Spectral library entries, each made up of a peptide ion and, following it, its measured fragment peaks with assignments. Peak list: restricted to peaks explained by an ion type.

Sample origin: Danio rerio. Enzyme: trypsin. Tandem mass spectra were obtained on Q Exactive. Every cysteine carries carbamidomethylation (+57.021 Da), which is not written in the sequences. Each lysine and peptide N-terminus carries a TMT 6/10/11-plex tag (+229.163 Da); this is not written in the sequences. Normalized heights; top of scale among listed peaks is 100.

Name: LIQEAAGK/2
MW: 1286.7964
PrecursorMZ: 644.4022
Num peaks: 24
230.170 100 intact tag
242.149 2 int IQ
258.108 2 int QE
315.259 21 a1
343.254 39 b1
376.276 16 y1
428.344 4 a2
433.298 19 y2
456.338 16 b2
504.334 11 y3
556.403 3 a3
575.372 13 y4
584.397 8 b3
685.445 4 a4
686.401 2 y5-H2O
704.415 9 y5
713.440 12 b4
756.480 1 a5
784.474 9 b5
815.443 4 y6-NH3
832.471 8 y6
855.514 4 b6
912.535 1 b7
945.558 8 y7
Reliability: 99%

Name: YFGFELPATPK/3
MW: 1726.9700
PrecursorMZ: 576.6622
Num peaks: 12
120.081 54 imm. F
136.076 27 imm. Y
141.102 28 int PA-CO
169.098 74 int PA
230.170 100 intact tag
376.276 54 y1
393.233 22 b1
473.328 87 y2
540.298 18 b2
597.325 69 b3
744.391 18 b4
873.434 68 b5
Reliability: 99%

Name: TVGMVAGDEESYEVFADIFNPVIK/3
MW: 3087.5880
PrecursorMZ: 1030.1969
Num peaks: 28
102.056 11 imm. E
120.081 30 imm. F
136.076 59 imm. Y
230.171 26 intact tag
259.093 5 int EE
262.120 7 int FN
293.113 7 int YE
334.140 6 int FAD
376.276 71 y1
380.145 6 int ESY
402.291 6 a2
430.288 8 b2
487.308 18 b3
489.359 44 y2
588.432 6 y3
590.354 11 a4
618.350 38 b4
685.482 100 y4
717.417 56 b5
788.454 44 b6
799.524 9 y5
845.476 10 b7
946.595 8 y6
960.502 40 b8
1089.547 18 b9
1218.587 23 b10
1287.609 32 b11-H2O
1305.625 31 b11
Reliability: 99%